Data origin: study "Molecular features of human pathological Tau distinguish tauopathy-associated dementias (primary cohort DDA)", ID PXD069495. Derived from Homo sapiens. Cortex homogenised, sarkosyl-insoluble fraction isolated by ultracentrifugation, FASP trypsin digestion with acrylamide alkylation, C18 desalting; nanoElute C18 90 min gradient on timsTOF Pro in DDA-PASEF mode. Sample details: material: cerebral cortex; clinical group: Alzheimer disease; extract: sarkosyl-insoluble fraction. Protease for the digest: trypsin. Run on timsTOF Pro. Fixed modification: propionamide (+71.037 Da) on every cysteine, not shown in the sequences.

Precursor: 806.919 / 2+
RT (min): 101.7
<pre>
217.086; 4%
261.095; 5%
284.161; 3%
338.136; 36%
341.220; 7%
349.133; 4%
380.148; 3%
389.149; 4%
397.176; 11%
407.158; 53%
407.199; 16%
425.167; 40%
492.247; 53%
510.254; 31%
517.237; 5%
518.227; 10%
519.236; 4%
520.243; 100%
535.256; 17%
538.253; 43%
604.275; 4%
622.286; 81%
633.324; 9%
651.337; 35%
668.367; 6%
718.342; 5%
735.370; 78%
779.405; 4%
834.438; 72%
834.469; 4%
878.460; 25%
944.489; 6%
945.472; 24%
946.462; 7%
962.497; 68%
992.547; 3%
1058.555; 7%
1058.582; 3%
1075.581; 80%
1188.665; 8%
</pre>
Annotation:
| m/z | ion |
|---|---|
| 407.199 | y3 |
| 535.256 | y4 |
| 622.286 | y5 |
| 735.370 | y6 |
| 834.438 | y7 |
| 962.497 | y8 |
| 1075.581 | y9 |
| 1188.665 | y10 |
| 338.136 | b3 |
| 425.167 | b4 |
| 538.253 | b5 |
| 651.337 | b6 |
| 878.460 | b8 |
| 518.227 | y4-NH3 |
| 604.275 | y5-H2O |
| 718.342 | y6-NH3 |
| 944.489 | y8-H2O |
| 945.472 | y8-NH3 |
| 1058.555 | y9-NH3 |
| 407.158 | b4-H2O |
| 520.243 | b5-H2O |
| 633.324 | b6-H2O |
| 510.254 | a5 |
| 341.220 | LQV internal |
| 389.149 | QME internal |
Top candidate: [Glu->pyro-Glu]-EPESILQVLSQMEK - 0.75 or anything else - 0.25
Neutral mass: 1611.823 Da